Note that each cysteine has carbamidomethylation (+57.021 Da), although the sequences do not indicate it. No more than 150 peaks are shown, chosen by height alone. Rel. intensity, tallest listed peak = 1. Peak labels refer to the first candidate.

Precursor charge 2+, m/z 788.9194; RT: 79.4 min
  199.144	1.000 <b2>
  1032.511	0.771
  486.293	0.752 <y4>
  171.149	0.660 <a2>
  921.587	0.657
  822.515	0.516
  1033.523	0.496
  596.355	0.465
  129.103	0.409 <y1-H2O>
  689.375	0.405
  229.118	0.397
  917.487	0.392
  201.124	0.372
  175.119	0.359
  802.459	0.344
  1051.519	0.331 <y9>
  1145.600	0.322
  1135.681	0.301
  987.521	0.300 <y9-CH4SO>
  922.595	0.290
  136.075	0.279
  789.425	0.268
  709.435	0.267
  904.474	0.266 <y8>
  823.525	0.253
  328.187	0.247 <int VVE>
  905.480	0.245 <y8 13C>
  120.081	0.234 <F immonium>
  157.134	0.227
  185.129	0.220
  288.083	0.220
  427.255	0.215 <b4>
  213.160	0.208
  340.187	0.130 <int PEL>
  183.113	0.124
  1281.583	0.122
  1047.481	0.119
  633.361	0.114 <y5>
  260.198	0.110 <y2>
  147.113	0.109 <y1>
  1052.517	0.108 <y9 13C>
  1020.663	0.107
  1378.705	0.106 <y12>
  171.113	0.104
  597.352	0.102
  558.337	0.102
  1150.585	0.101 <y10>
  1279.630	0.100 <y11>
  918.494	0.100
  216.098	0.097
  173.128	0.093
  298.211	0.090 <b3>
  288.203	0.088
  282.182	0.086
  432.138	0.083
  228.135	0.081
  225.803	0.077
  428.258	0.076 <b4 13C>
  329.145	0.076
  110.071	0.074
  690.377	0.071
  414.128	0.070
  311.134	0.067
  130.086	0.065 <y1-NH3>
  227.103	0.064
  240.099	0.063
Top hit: VVVEVM(+15.99)GDVFPELK
Match confidence: confident
Alternatives: none in contention
Monoisotopic mass: 1575.8218 Da; Backbone bonds with an ion: 9 of 13; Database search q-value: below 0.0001; Protein match: Alanine--tRNA ligase (A0A3Q7FN98); Position in protein: 257-270; Protein's organism: Solanum lycopersicum; Residues whose order the peaks leave open: G7-V9, P11-E12

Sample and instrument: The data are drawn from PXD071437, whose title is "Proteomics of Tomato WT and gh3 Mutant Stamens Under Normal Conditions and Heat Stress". The sample derives from Solanum lycopersicum. Sample conditions: strain: Micro-Tom; material: stamens from 10 mm floral buds. Proteolysis: trypsin. The instrument used was Q Exactive.